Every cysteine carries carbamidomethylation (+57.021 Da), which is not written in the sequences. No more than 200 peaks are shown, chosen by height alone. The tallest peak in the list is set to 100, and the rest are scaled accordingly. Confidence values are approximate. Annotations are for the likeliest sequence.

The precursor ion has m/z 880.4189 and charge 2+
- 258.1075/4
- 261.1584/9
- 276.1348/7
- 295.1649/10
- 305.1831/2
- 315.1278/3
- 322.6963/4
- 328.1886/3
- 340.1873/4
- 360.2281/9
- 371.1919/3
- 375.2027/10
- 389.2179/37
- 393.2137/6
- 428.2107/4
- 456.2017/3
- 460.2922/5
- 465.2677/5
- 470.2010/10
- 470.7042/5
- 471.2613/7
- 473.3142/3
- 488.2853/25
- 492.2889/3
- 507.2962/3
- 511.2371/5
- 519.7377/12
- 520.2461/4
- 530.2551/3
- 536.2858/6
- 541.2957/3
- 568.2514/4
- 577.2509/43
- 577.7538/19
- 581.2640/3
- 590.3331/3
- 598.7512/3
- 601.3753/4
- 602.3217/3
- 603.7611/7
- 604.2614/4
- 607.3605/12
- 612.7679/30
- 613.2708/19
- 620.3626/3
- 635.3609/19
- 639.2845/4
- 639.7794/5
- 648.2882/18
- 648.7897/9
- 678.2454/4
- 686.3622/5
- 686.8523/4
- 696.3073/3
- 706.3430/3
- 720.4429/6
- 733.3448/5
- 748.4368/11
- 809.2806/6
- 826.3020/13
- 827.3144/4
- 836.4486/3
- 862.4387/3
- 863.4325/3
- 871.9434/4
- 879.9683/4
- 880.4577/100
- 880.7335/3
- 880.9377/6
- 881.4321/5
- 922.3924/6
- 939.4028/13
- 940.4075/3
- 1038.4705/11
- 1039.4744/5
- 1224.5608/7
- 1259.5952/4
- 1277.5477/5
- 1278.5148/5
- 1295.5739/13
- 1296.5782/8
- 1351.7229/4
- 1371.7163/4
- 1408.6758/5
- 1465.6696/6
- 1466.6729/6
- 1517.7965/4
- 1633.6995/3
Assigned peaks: 577.2509 -> b10²⁺, 612.7679 -> b11²⁺, 577.7538 -> b10²⁺ 13C, 613.2708 -> b11²⁺ 13C, 648.2882 -> b12²⁺, 1295.5739 -> b12, 826.3020 -> b7, 939.4028 -> b8, 519.7377 -> b9²⁺, 1038.4705 -> b9, 295.1649 -> y2, 470.2010 -> b8²⁺, 648.7897 -> b12²⁺ 13C, 1296.5782 -> b12 13C, 603.7611 -> b11-H2O²⁺, 1465.6696 -> b14, 1466.6729 -> b14 13C, 809.2806 -> b7-NH3, 639.7794 -> b12-NH3²⁺, 1277.5477 -> b12-H2O, 1039.4744 -> b9 13C, 733.3448 -> b14²⁺, 465.2677 -> y4, 1408.6758 -> b13, 470.7042 -> b8²⁺ 13C, 604.2614 -> b11-H2O²⁺ 13C, 678.2454 -> b6-NH3, 639.2845 -> b12-H2O²⁺, 258.1075 -> DAA internal, 568.2514 -> b10-H2O²⁺, 328.1886 -> LVD internal, 940.4075 -> b8 13C, 371.1919 -> DAAL internal, 696.3073 -> b13-NH3²⁺
Best candidate: QHNEDAMLVDAALGLY, confident
PTMs: none; Formula: C76H118N20O26S; Calculated mass: 1758.8247 Da; Mass error: -0.8 ppm; Matched intensity: 44%; Cleavages seen: 8 of 15; From protein: Protein phosphatase/cyclic nucleotide-binding domain protein (MXAN_4398, Q1D452); Protein positions: 18-33; Species: Myxococcus xanthus; Specificity: one end was not made by the enzyme; Residues the ladder does not order: Q1-M7, L15-Y16

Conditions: In terms of species, the sample is from Myxococcus xanthus DK 1622. Experimental condition: strain: DK1622 background; material: cells. The enzyme used for digestion was trypsin. Which instrument and fragmentation? Orbitrap Exploris 480 and HCD.